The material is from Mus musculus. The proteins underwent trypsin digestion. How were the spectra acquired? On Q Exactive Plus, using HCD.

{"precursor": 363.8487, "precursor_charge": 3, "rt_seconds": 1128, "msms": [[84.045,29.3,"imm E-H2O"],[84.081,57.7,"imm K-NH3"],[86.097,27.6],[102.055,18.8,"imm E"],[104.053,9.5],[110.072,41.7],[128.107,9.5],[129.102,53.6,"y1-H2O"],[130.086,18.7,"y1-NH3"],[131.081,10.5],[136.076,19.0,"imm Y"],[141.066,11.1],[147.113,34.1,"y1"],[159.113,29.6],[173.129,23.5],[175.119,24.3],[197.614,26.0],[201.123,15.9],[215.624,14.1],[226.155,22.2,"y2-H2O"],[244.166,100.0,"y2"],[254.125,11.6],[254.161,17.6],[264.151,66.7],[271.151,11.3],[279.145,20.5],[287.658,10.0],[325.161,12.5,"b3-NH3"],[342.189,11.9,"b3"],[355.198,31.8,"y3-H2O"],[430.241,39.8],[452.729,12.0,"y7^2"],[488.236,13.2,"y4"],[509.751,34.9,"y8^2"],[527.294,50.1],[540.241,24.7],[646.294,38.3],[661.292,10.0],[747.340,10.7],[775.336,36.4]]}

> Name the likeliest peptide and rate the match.
  ANRPYDEPK (prob. 0.99)

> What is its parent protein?
Calretinin (Calb2, Q08331), residues 143 to 151.

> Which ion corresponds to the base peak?
Identity of m/z 244.166: y2 - the last 2 residues (PK), charge 1+.

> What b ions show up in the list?
b3.